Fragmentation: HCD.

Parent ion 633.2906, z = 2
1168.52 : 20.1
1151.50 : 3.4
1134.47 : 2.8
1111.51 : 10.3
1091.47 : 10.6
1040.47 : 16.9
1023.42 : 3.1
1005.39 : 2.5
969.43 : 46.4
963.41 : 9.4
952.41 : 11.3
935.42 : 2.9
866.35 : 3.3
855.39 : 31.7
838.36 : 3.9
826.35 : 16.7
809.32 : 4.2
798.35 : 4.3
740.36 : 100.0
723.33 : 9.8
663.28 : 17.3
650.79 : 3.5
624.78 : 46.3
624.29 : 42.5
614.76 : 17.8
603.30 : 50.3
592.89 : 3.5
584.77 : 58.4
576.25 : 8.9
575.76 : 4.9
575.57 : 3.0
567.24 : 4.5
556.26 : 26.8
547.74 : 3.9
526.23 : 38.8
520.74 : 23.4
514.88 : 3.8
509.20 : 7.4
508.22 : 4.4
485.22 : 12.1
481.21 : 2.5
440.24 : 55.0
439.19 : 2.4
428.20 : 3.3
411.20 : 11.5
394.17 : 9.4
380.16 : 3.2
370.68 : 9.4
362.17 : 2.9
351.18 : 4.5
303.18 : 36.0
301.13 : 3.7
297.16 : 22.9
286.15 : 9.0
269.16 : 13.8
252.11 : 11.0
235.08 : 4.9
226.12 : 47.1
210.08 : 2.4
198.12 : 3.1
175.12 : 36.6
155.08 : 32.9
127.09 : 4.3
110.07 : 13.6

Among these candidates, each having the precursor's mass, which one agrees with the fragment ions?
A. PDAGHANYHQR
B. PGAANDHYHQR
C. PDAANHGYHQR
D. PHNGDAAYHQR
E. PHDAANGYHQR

Best fit: B
Number of matched b and y ions: 10 for A, 25 for B, 10 for C, 10 for D and 10 for E.

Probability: 0.99
Peak labels: immonium H at 110.07, a2 at 127.09, b2 at 155.08, y1 at 175.12, a3 at 198.12, b3 at 226.12, a4 at 269.16, y2-NH3 at 286.15, b4 at 297.16, internal HY at 301.13, y2 at 303.18, y5-NH3++ at 362.17, y5++ at 370.68, b5-NH3 at 394.17, b5 at 411.20, y6++ at 428.20, y3 at 440.24, y7++ at 485.22, b6-H2O at 508.22, b6-NH3 at 509.20, y8++ at 520.74, b6 at 526.23, y9-NH3++ at 547.74, y9++ at 556.26, y10-H2O++ at 575.76, y10-NH3++ at 576.25, y10++ at 584.77, y4 at 603.30, p-H2O++ at 624.29, p-NH3++ at 624.78, b7 at 663.28, y5-NH3 at 723.33, y5 at 740.36, a8 at 798.35, b8-NH3 at 809.32, b8 at 826.35, y6-NH3 at 838.36, y6 at 855.39, y7-NH3 at 952.41, b9 at 963.41, y7 at 969.43, y8 at 1040.47, b10 at 1091.47, y9 at 1111.51, y10-NH3 at 1151.50, y10 at 1168.52